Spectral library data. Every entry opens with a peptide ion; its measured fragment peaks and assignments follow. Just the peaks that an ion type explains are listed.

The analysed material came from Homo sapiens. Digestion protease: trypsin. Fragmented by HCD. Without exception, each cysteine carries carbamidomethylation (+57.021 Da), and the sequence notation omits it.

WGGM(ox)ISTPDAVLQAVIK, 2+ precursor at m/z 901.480
x=129.103 y=19 y1-H2O
x=147.113 y=21 y1
x=159.092 y=20 immonium W
x=260.199 y=10 y2
x=262.086 y=9 GGM(ox) internal
x=273.135 y=5 a3
x=301.130 y=29 b3
x=341.219 y=42 VLQ internal
x=375.172 y=8 GGM(ox)I internal
x=430.305 y=8 y4
x=448.169 y=37 b4
x=497.254 y=9 b5-CH4SO
x=533.255 y=19 a5
x=561.243 y=9 b5
x=624.340 y=7 PDAVLQ internal
x=671.445 y=7 y6
x=841.560 y=10 y8
x=869.479 y=6 precursor-CH4SO 2+
x=1053.630 y=100 y10
x=1154.680 y=27 y11
x=1241.718 y=56 y12
x=1354.810 y=8 y13
Conf.: 99%

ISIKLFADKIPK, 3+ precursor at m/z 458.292
x=120.081 y=13 immonium F
x=129.103 y=100 y1-H2O
x=130.087 y=8 y1-NH3
x=147.113 y=15 y1
x=173.129 y=50 a2
x=201.124 y=23 b2
x=226.156 y=24 y2-H2O
x=242.187 y=11 IK internal
x=244.131 y=6 DK internal
x=244.166 y=98 y2
x=315.168 y=5 ADK internal
x=357.252 y=8 y3
x=420.596 y=7 y11 3+
x=420.931 y=11 y11 3+ M+1
x=424.296 y=6 b4-H2O
x=428.251 y=9 ADKI internal
x=442.303 y=21 b4
x=462.236 y=10 FADK internal
x=485.347 y=10 y4
x=521.326 y=5 y9-H2O 2+
x=521.827 y=5 y9-H2O 2+ M+1
x=530.334 y=29 y9 2+
x=530.836 y=30 y9 2+ M+1
x=600.376 y=11 y5
x=630.392 y=47 y11 2+
x=630.893 y=62 y11 2+ M+1
x=671.409 y=18 y6
x=684.443 y=72 b6-H2O
x=818.482 y=26 y7
x=931.564 y=28 y8
x=998.608 y=10 b9-H2O
x=1016.617 y=29 b9
x=1059.656 y=7 y9
Conf.: 99%

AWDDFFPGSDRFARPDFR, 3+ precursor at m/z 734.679
x=120.081 y=16 immonium F
x=159.092 y=15 immonium W
x=175.119 y=20 y1
x=230.129 y=34 a2
x=258.124 y=28 b2
x=302.114 y=5 WD internal
x=305.161 y=8 y2-NH3
x=322.187 y=100 y2
x=373.151 y=7 b3
x=378.129 y=6 DDF internal
x=417.140 y=7 WDD internal
x=488.177 y=9 b4
x=524.279 y=5 y8-NH3 2+
x=532.790 y=21 y8 2+
x=534.265 y=6 y4
x=610.629 y=9 y15 3+
x=701.851 y=15 y12-H2O 2+
x=702.344 y=23 y12-NH3 2+
x=710.857 y=21 y12 2+
x=710.997 y=7 y17 3+
x=775.389 y=6 y13-H2O 2+
x=775.880 y=12 y13-NH3 2+
x=784.392 y=12 y13 2+
x=848.919 y=5 y14-H2O 2+
x=849.416 y=11 y14-NH3 2+
x=857.927 y=15 y14 2+
x=906.439 y=6 y15-H2O 2+
x=906.929 y=15 y15-NH3 2+
x=915.440 y=11 y15 2+
x=940.920 y=30 b16 2+
x=963.948 y=12 y16-H2O 2+
x=964.442 y=33 y16-NH3 2+
x=972.953 y=17 y16 2+
Conf.: 99%